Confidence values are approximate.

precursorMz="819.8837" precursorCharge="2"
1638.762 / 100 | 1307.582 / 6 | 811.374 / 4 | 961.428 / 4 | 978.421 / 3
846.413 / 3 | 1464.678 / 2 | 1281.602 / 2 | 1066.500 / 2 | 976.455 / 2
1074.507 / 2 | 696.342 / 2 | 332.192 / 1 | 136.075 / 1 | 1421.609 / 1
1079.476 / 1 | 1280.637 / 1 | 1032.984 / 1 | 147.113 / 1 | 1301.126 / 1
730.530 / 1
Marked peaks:
136.075 → imm. Y
147.113 → y1
332.192 → y3
811.374 → p-17^2
961.428 → y8
978.421 → b9
1074.507 → y9
1079.476 → b10
1307.582 → b12
1421.609 → b13
1464.678 → y13
1638.762 → p
First choice: SSGYGLIYDTVENAK, carrying a sodium ion in place of a proton (+21.982 Da) at an undetermined site (probable)
Precursor neutral mass: 1637.753 Da

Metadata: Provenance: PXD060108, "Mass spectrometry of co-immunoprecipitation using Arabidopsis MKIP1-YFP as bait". The biological source of the sample is Arabidopsis thaliana. Experimental condition: strain: Col-0; extract: anti-YFP co-immunoprecipitate. Digestion: trypsin. Tandem mass spectra were obtained on Q Exactive. Peaks come from MaxQuant's processed lists, in which most multiply charged fragments are given as 1+.